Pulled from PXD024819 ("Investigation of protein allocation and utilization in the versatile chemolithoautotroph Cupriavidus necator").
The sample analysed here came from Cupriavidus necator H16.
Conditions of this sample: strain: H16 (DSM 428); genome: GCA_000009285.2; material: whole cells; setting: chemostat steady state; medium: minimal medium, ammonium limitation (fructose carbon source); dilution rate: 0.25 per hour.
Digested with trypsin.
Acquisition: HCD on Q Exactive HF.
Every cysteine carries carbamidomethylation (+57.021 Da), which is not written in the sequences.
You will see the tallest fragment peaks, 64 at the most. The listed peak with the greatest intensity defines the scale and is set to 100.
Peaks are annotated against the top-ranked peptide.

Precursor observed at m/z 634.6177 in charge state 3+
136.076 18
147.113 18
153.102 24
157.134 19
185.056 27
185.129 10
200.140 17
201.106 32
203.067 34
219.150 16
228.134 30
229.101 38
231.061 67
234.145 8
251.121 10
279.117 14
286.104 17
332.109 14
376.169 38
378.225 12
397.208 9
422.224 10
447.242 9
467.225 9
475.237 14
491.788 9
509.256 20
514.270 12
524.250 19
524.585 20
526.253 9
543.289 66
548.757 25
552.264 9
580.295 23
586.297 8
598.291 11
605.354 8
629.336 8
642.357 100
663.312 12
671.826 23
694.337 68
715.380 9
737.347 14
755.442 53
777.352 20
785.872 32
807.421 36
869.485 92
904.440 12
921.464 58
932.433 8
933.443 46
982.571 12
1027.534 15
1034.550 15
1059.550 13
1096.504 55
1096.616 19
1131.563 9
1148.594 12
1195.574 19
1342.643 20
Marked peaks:
| m/z | ion |
|---|---|
| 147.113 | y1 |
| 397.208 | y3 |
| 526.253 | y4 |
| 663.312 | y5 |
| 777.352 | y6 |
| 933.443 | y8 |
| 467.225 | y8(2+) |
| 1096.504 | y9 |
| 548.757 | y9(2+) |
| 1195.574 | y10 |
| 598.291 | y10(2+) |
| 1342.643 | y11 |
| 671.826 | y11(2+) |
| 737.347 | y12(2+) |
| 785.872 | y13(2+) |
| 524.250 | y13(3+) |
| 231.061 | b2 |
| 332.109 | b3 |
| 203.067 | a2 |
| 376.169 | int PMF |
| 475.237 | int PMFV |
| 136.076 | Y immonium |
| 524.585 | y13(3+)+i |
Ranking:
#1 DDTPMFVYGVNHESYK | secure
Mods: none; Chemical formula: C85H120N20O28S; Monoisotopic mass: 1900.8302 Da; Intensity explained: 36%; Bonds covered: 12 of 15; Organism: Cupriavidus necator; Observed mass: 1900.831 Da; Order not fixed by the main ion series: G9-V10, S14-Y15
Another precursor seems to contribute: RLSADVLNLNINASSTSK (3+), giving y2 234.145, y4 422.224, y5 509.256, b5 543.289, y6 580.295, b6 642.357, y7 694.337, b7 755.442, y8 807.421, b8 869.485, y9 921.464, b9 982.571, y10 1034.550, b10 1096.616, y11 1148.594